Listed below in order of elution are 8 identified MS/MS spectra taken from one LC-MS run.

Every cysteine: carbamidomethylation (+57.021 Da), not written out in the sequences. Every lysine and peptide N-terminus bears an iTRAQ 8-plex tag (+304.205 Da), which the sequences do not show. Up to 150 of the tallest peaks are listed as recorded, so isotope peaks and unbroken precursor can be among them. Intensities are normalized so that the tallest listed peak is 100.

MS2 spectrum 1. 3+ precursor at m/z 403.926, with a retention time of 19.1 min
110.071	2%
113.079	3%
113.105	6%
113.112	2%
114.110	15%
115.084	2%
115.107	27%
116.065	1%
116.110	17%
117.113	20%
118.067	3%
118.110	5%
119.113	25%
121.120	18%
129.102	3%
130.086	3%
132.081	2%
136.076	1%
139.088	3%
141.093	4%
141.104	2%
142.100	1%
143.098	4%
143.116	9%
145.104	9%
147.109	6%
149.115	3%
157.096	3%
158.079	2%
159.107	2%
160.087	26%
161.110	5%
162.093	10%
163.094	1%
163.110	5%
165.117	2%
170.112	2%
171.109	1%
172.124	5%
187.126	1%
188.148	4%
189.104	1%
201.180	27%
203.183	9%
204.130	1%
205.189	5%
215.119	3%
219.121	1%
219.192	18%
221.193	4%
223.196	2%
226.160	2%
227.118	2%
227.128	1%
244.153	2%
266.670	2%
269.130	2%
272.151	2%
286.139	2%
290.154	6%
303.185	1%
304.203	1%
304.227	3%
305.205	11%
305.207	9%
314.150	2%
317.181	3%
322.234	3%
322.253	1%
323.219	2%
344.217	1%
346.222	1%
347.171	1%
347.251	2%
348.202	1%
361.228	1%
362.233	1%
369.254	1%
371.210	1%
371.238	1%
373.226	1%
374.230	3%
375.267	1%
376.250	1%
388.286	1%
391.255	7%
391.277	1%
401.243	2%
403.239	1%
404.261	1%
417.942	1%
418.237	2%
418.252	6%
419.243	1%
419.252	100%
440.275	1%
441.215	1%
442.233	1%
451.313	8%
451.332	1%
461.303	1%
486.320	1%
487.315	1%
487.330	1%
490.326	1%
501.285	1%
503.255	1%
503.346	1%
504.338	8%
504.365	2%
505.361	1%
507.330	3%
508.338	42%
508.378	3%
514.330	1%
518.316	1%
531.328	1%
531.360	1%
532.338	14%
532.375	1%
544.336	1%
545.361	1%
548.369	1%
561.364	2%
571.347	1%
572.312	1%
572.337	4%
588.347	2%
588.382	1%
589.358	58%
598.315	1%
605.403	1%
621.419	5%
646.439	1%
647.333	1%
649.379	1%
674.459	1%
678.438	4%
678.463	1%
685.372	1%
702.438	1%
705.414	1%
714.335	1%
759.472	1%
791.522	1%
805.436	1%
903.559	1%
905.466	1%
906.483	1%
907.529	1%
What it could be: {"AVGGLGK": "85%"}
Mods: only the fixed ones
Molecular formula: C40[13C]14H96N14[15N]2O14
Peak identities: 589.358 b(4), 508.338 y(2), 115.107 tag reporter, 119.113 tag reporter, 117.113 tag reporter, 121.120 tag reporter, 116.110 tag reporter, 114.110 tag reporter, 532.338 b(3), 504.338 a(3), 451.313 y(1), 113.105 tag reporter, 118.110 tag reporter, 621.419 y(3), 678.438 y(4), 561.364 a(4), 113.112 tag reporter, 226.160 y(1)^2, 490.326 y(2)-H2O, 514.330 b(3)-H2O, 571.347 b(4)-H2O, 376.250 b(1), 702.438 b(5), 759.472 b(6)

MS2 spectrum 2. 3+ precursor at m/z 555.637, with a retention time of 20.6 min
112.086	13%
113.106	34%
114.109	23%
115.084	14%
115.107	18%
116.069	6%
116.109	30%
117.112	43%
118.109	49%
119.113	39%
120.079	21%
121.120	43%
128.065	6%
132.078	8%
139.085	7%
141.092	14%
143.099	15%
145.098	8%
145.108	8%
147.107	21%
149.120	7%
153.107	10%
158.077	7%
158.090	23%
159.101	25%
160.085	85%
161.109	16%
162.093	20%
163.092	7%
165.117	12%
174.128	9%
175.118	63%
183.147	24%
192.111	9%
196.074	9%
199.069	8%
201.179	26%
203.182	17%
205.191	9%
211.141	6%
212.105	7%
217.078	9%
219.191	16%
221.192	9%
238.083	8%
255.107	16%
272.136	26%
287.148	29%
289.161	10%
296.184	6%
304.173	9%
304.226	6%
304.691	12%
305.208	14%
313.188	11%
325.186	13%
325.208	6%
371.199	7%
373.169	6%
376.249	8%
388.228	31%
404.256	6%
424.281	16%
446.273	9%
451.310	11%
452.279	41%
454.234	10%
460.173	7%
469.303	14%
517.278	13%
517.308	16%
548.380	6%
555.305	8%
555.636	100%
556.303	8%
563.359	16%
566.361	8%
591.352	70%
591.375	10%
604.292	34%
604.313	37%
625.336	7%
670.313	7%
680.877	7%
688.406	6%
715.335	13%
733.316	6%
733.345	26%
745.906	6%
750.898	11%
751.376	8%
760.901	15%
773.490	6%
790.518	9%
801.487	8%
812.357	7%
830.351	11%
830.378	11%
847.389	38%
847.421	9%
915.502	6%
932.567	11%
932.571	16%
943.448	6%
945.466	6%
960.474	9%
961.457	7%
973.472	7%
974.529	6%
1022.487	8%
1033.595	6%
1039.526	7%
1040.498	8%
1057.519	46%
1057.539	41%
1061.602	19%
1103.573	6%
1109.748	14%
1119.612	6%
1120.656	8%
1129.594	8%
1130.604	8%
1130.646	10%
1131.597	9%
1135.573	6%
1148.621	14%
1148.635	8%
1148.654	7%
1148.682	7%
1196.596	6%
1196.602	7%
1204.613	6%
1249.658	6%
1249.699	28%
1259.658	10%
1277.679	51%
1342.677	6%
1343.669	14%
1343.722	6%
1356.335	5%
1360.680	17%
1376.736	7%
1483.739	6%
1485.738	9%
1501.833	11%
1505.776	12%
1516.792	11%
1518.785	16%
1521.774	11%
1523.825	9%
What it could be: {"FRPLNESEVNR": "99%"}
Mods: only the fixed ones
Molecular formula: C65[13C]7H117N22[15N]O22
Peak identities: 555.636 precursor^3, 591.352 b(2)-NH3, 175.118 y(1), 1277.679 b(8), 118.109 tag reporter, 1057.519 y(9), 117.112 tag reporter, 121.120 tag reporter, 452.279 b(1), 119.113 tag reporter, 847.389 y(7), 604.313 y(5), 113.106 tag reporter, 388.228 y(3), 116.109 tag reporter, 272.136 y(2)-NH3, 733.345 y(6), 114.109 tag reporter, 158.090 y(1)-NH3, 1061.602 b(6), 115.107 tag reporter, 424.281 a(1), 112.086 imm R-NH3, 325.186 PLN internal, 517.278 y(4), 715.335 y(6)-H2O, 304.691 b(2)^2, 932.567 b(5), 830.351 y(7)-NH3, 289.161 y(2), 1259.658 b(8)-H2O, 1131.597 b(7)-NH3, 960.474 y(8), 801.487 b(4)-NH3, 1040.498 y(9)-NH3, 1148.635 b(7), 371.199 y(3)-NH3, 1039.526 y(9)-H2O, 1196.602 y(10)-NH3, 1376.736 b(9), 688.406 b(3)-NH3, 943.448 y(8)-NH3, 296.184 b(2)-NH3^2, 745.906 b(10)^2

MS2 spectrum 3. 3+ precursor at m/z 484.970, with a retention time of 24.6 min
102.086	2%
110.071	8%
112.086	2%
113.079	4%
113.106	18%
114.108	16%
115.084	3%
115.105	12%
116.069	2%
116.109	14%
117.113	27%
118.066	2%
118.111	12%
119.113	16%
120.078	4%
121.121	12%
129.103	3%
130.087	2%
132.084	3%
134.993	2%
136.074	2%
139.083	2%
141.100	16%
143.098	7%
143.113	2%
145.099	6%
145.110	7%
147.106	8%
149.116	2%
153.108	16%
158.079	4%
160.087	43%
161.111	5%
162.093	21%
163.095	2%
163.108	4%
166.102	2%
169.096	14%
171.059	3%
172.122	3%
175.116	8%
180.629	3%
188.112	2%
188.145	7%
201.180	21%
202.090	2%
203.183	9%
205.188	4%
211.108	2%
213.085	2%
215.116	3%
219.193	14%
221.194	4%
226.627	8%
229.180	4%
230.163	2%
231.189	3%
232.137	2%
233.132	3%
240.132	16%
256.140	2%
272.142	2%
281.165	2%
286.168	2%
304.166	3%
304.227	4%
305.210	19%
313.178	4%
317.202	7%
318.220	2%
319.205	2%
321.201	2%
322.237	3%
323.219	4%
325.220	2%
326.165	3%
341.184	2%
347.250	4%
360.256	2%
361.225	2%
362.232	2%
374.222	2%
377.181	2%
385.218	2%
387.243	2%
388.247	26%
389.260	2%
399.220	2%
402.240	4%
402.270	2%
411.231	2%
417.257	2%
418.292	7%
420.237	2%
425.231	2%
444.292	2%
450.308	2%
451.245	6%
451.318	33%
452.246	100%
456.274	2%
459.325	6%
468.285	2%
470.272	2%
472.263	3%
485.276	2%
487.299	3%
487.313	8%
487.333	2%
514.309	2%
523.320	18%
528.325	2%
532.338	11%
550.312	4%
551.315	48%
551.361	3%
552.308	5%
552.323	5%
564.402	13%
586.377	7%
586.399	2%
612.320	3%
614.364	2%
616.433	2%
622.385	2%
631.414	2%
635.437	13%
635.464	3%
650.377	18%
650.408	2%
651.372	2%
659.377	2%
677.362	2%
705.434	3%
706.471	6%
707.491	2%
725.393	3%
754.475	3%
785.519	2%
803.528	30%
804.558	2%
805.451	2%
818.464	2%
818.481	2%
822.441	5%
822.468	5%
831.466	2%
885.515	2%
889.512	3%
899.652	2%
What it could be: {"M[Oxidation]VVPAALK": "99%"}
Mods: oxidation on M1
Molecular formula: C52[13C]14H117N15[15N]2O16S
Peak identities: 452.246 b(1), 551.315 b(2), 451.318 y(1), 803.528 y(5), 117.113 tag reporter, 305.210 cleaved tag, 113.106 tag reporter, 650.377 b(3), 523.320 a(2), 240.132 PAA internal, 114.108 tag reporter, 119.113 tag reporter, 116.109 tag reporter, 564.402 y(2), 635.437 y(3), 118.111 tag reporter, 121.121 tag reporter, 115.105 tag reporter, 487.313 b(2)-CH4SO, 706.471 y(4), 552.323 b(2) isotope, 754.475 b(5)-CH4SO, 889.512 b(6), 622.385 a(3), 818.464 b(5), 402.270 y(5)^2, 318.220 y(3)^2

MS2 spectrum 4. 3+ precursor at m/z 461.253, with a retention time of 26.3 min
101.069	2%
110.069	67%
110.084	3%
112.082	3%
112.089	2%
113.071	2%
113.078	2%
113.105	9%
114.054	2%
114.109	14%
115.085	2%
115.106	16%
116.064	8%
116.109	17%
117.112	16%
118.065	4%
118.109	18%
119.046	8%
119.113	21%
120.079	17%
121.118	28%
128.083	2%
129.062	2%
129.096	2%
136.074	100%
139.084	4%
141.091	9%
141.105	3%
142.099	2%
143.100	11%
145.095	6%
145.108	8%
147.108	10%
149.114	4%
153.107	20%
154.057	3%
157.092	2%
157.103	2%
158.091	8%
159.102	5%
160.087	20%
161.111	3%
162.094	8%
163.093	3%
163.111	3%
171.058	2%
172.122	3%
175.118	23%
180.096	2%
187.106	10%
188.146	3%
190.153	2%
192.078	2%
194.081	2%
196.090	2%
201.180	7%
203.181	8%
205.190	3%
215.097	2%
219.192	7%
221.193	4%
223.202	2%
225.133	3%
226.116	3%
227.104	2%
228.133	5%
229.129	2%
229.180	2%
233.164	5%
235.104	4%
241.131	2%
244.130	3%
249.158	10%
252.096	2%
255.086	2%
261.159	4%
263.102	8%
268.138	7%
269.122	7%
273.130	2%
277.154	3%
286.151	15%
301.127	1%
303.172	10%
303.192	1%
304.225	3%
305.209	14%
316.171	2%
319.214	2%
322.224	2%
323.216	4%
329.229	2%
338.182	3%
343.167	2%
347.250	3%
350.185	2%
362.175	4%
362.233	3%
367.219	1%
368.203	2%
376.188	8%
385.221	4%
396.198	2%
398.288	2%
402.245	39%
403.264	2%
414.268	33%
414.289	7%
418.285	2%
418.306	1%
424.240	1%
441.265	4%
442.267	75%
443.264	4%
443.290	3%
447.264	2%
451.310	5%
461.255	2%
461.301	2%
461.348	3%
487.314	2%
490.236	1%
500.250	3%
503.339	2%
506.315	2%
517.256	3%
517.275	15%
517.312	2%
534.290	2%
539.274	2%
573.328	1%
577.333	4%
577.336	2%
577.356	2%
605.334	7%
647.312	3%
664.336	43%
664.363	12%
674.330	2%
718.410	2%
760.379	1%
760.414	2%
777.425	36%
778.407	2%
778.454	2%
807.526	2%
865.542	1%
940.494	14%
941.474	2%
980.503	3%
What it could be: {"HYLFDVQR": "99%"}
Mods: only the fixed ones
Molecular formula: C57[13C]7H96N17[15N]O16
Peak identities: 136.074 imm Y, 442.267 b(1), 110.069 imm H, 664.336 y(5), 402.245 y(3), 777.425 y(6), 414.268 a(1), 121.118 tag reporter, 175.118 y(1), 119.113 tag reporter, 118.109 tag reporter, 116.109 tag reporter, 115.106 tag reporter, 117.112 tag reporter, 517.275 y(4), 286.151 y(2)-NH3, 114.109 tag reporter, 305.209 cleaved tag, 940.494 y(7), 249.158 YL-CO internal, 303.172 y(2), 113.105 tag reporter, 376.188 LFD internal, 158.091 y(1)-NH3, 263.102 FD internal, 605.334 b(2), 233.164 LF-CO internal, 228.133 VQ internal, 261.159 LF internal, 385.221 y(3)-NH3, 277.154 YL internal, 647.312 y(5)-NH3, 500.250 y(4)-NH3, 980.503 b(5), 577.336 a(2), 461.255 precursor^3, 101.069 imm Q, 718.410 b(3), 424.240 b(4)-H2O^2

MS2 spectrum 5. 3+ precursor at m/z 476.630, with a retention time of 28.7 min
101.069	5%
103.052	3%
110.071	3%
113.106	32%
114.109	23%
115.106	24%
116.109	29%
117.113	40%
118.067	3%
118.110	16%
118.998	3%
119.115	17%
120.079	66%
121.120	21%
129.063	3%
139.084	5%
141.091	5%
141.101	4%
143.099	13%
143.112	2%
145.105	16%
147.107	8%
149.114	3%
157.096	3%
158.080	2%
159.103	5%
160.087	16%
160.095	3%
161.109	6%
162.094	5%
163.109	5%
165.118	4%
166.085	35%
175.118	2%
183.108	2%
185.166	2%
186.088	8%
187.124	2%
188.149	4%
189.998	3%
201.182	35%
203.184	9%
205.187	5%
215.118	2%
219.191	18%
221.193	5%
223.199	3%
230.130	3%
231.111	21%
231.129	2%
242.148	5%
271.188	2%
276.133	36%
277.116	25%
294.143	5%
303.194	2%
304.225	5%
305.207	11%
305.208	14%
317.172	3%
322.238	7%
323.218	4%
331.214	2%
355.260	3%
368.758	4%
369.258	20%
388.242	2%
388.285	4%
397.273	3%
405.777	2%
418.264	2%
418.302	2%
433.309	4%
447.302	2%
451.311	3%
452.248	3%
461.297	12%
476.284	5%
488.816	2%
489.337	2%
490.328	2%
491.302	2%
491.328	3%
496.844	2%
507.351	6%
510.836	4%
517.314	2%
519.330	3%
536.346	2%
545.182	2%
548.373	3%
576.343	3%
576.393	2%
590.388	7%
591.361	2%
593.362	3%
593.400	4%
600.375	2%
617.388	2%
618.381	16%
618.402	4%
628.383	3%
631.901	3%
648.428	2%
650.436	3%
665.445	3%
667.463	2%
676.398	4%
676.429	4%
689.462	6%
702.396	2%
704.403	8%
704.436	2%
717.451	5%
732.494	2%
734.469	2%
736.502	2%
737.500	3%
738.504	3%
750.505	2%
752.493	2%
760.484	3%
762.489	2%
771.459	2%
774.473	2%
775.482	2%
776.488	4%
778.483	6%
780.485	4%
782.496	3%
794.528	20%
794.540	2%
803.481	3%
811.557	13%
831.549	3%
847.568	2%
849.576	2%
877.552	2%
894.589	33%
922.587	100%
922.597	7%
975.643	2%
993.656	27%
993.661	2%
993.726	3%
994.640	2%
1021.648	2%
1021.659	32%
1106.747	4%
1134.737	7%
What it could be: {"KGQVIQF": "99%"}
Mods: only the fixed ones
Molecular formula: C52[13C]14H110N16[15N]2O16
Peak identities: 117.113 tag reporter, 276.133 y(2)-H2O, 166.085 y(1), 894.589 a(3), 113.106 tag reporter, 1021.659 b(4), 116.109 tag reporter, 277.116 y(2)-NH3, 115.106 tag reporter, 114.109 tag reporter, 121.120 tag reporter, 369.258 b(1)^2, 119.115 tag reporter, 118.110 tag reporter, 305.208 cleaved tag, 1134.737 b(5), 922.597 b(3), 294.143 y(2), 1106.747 a(5), 631.901 b(6)^2, 737.500 b(1), 794.540 b(2), 231.129 y(6)^3, 993.661 a(4)

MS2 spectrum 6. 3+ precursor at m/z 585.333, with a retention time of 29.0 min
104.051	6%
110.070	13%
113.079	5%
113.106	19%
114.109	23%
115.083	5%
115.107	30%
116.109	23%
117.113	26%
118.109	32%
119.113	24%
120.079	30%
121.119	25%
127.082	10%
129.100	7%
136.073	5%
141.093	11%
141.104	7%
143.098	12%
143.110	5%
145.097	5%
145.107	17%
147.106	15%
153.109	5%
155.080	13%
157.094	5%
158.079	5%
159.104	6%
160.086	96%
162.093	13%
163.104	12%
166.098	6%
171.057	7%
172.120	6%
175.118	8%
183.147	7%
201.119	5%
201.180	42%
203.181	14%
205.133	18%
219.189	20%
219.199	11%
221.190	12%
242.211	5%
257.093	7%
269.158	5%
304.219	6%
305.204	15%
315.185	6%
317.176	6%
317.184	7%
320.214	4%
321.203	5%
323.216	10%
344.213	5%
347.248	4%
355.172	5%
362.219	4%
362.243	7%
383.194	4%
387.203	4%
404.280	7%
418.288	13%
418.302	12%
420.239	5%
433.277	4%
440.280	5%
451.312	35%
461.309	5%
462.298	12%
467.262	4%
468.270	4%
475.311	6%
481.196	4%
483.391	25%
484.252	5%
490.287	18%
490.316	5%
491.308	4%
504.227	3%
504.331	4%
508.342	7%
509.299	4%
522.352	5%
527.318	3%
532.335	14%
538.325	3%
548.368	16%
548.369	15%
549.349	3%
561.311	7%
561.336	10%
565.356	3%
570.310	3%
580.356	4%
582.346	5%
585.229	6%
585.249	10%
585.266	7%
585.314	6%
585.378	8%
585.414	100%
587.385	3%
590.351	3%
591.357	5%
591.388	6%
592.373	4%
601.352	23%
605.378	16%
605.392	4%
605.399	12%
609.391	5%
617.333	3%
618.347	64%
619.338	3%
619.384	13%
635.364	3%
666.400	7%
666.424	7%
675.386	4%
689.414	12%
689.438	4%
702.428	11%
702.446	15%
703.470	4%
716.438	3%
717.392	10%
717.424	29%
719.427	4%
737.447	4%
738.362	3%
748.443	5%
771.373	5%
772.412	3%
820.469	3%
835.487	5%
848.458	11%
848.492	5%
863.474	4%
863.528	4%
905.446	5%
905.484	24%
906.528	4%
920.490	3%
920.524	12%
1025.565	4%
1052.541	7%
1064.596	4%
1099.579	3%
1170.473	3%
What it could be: {"GQAGVMGFPGPK": "99%"}
Mods: only the fixed ones
Molecular formula: C65[13C]14H128N20[15N]2O20S
Peak identities: 618.347 b(4), 451.312 y(1), 118.109 tag reporter, 115.107 tag reporter, 717.424 b(5), 117.113 tag reporter, 121.119 tag reporter, 119.113 tag reporter, 905.484 b(7), 116.109 tag reporter, 114.109 tag reporter, 113.106 tag reporter, 490.287 b(2), 702.446 y(4), 548.369 y(2), 605.399 y(3), 462.298 a(2), 848.458 b(6), 561.336 b(3), 1052.541 b(8), 104.051 imm M, 906.528 y(6), 590.351 a(4)

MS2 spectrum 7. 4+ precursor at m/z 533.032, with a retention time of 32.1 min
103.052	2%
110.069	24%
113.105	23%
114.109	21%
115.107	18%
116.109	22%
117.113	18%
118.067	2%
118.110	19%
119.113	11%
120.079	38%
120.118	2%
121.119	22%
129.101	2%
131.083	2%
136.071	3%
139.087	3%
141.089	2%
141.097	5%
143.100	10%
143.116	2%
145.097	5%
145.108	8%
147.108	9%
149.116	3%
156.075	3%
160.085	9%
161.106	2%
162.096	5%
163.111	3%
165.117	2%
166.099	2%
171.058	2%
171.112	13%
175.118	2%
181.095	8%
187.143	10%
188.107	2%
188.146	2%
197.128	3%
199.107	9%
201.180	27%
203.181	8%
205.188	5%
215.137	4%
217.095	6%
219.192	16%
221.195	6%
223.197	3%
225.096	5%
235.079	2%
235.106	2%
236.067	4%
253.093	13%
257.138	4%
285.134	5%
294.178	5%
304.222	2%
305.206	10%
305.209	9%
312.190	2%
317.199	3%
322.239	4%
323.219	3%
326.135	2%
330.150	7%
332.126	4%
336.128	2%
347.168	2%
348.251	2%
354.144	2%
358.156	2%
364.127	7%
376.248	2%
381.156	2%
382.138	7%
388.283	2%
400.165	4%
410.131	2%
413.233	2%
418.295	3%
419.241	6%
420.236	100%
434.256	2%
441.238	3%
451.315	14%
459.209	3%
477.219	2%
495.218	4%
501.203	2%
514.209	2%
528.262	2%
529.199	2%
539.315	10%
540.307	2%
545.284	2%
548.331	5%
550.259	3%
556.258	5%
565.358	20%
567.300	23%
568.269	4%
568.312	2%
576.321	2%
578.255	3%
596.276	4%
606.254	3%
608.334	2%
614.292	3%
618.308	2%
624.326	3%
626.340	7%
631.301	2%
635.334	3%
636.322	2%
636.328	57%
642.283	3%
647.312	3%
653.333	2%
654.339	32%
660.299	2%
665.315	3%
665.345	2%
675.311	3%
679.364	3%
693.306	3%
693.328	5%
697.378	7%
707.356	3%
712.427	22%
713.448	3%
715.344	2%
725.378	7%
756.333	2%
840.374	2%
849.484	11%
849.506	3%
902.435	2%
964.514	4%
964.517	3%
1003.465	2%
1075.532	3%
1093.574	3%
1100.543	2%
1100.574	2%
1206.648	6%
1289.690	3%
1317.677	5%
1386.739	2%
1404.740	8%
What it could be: {"DFSAPTLEDHFNK": "99%"}
Mods: only the fixed ones
Molecular formula: C82[13C]14H145N23[15N]2O29
Peak identities: 420.236 b(1), 636.328 b(3)-H2O, 654.339 b(3), 110.069 imm H, 113.105 tag reporter, 567.300 b(2), 121.119 tag reporter, 116.109 tag reporter, 712.427 y(3), 114.109 tag reporter, 565.358 y(2), 118.110 tag reporter, 115.107 tag reporter, 117.113 tag reporter, 451.315 y(1), 171.112 PT-CO internal, 253.093 DH internal, 119.113 tag reporter, 849.484 y(4), 187.143 TL-CO internal, 539.315 a(2), 199.107 PT internal, 181.095 PT-H2O internal, 1404.740 y(9), 626.340 a(3), 725.378 b(4), 382.138 EDH internal, 364.127 EDH-H2O internal, 697.378 a(4), 1206.648 y(7), 217.095 FS-H2O internal, 556.258 PTLED internal, 225.096 DH-CO internal, 294.178 PTL-H2O internal, 285.134 HF internal, 548.331 y(2)-NH3, 215.137 TL internal, 495.218 LEDH internal, 964.514 y(5), 257.138 HF-CO internal, 197.128 TL-H2O internal, 1093.574 y(6), 1075.532 y(6)-H2O, 1289.690 y(8)-H2O, 459.209 TLED internal, 707.356 b(4)-H2O, 529.199 EDHF internal, 235.106 FS internal, 188.146 TL-CO internal isotope, 1386.739 y(9)-H2O, 120.118 tag reporter, 312.190 PTL internal

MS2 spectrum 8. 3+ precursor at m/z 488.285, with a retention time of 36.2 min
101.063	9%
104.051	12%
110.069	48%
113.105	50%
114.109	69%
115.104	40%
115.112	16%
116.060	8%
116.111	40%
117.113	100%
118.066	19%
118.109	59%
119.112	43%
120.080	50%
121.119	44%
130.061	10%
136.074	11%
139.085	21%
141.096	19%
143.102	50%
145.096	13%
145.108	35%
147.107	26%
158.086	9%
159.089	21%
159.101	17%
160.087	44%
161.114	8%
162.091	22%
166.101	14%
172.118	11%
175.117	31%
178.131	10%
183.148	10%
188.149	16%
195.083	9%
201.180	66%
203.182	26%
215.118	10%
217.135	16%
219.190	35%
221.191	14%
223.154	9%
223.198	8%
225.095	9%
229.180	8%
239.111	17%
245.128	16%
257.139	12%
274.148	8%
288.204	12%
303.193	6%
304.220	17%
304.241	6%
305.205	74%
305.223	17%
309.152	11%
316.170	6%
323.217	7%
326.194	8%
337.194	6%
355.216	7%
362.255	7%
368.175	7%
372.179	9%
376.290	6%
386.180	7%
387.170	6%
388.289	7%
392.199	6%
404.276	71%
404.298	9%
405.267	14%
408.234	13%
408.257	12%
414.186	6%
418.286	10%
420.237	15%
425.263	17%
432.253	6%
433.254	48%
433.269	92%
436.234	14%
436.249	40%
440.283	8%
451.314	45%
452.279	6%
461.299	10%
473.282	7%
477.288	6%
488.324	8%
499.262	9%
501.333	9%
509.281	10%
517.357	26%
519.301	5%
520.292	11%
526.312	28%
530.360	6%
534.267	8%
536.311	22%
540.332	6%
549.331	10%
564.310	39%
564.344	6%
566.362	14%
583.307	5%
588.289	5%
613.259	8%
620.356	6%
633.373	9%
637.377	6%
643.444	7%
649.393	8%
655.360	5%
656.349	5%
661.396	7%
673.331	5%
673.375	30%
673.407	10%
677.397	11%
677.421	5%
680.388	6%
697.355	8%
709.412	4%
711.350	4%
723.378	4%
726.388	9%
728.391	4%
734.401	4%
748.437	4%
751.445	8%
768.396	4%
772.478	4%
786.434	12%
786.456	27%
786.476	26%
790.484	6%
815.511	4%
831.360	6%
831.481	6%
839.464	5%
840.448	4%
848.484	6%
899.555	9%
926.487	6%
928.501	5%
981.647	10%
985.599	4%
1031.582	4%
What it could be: {"QMLLFTHIR": "99%"}
Mods: only the fixed ones
Molecular formula: C60[13C]7H111N18[15N]O15S
Peak identities: 117.113 tag reporter, 433.269 b(1), 114.109 tag reporter, 118.109 tag reporter, 113.105 tag reporter, 110.069 imm H, 121.119 tag reporter, 119.112 tag reporter, 116.111 tag reporter, 115.104 tag reporter, 564.310 b(2), 175.117 y(1), 673.375 y(5), 526.312 y(4), 786.456 y(6), 536.311 a(2), 425.263 y(3), 115.112 tag reporter, 408.234 y(3)-NH3, 104.051 imm M, 288.204 y(2), 677.397 b(3), 509.281 y(4)-NH3, 899.555 y(7), 649.393 a(3), 386.180 FTH internal, 368.175 FTH-H2O internal, 337.194 y(5)^2, 790.484 b(4), 656.349 y(5)-NH3, 655.360 y(5)-H2O, 772.478 b(4)-H2O

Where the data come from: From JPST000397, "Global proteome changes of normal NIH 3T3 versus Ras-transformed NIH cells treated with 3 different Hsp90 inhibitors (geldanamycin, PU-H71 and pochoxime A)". organism=Mus musculus. Sample details: material: cultured fibroblast cells; time: 24 h treatment; medium: DMEM with 10% fetal bovine serum; mixed in run: normal NIH-3T3 and Ras-transformed NIH-3T3 cells treated with vehicle (DMSO), geldanamycin, PU-H71 or pochoxime A. The digesting enzyme was trypsin. These spectra were measured on TripleTOF 5600.